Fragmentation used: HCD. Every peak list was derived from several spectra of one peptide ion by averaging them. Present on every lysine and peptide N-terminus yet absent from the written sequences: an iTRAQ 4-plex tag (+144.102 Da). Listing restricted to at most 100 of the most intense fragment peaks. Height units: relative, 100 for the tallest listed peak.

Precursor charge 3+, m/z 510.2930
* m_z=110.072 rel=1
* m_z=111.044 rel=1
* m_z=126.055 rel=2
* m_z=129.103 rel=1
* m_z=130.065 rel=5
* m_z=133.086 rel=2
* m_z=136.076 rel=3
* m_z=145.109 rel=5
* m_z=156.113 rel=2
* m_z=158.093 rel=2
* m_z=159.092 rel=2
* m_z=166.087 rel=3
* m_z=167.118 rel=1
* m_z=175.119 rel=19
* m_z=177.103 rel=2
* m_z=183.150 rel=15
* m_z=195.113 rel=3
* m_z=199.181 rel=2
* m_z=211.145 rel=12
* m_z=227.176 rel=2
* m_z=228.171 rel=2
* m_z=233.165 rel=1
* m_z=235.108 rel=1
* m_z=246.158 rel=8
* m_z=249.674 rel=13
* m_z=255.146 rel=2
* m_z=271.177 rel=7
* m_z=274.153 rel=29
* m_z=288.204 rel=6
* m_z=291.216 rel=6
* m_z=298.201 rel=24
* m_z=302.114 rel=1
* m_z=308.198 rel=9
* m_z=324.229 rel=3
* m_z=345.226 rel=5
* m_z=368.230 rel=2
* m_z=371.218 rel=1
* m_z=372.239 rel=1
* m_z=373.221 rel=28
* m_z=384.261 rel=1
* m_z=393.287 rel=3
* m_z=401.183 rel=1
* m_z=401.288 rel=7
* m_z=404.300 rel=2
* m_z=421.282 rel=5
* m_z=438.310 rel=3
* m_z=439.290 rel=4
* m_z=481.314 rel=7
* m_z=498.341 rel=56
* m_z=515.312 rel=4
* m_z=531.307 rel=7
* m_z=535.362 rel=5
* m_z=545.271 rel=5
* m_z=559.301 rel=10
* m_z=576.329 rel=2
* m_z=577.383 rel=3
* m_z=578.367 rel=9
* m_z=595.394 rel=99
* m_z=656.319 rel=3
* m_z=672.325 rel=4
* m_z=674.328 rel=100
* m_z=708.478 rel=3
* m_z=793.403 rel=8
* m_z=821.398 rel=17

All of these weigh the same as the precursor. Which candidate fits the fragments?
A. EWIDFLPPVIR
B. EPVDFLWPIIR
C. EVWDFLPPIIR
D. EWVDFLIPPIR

C, sequence EVWDFLPPIIR. Matches among the b and y ions: 4 for A, 7 for B, 13 for C and 9 for D.

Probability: 99%
Assignments: 145.109 intact tag; 158.093 y1-NH3; 159.092 immonium W; 167.118 internal-PP-CO; 175.119 y1; 183.150 internal-LP-CO; 195.113 internal-PP; 199.181 internal-II-CO; 211.145 internal-LP; 227.176 internal-II; 246.158 a1; 249.674 y4²⁺; 271.177 y2-NH3; 274.153 b1; 288.204 y2; 298.201 y5²⁺; 302.114 internal-WD; 308.198 internal-LPP; 324.229 internal-PII; 345.226 a2; 373.221 b2; 384.261 y3-NH3; 401.183 internal-VWD; 401.288 y3; 421.282 internal-LPPI; 481.314 y4-NH3; 498.341 y4; 531.307 a3; 559.301 b3; 578.367 y5-NH3; 595.394 y5; 656.319 b4-H2O; 674.328 b4; 708.478 y6; 793.403 a5; 821.398 b5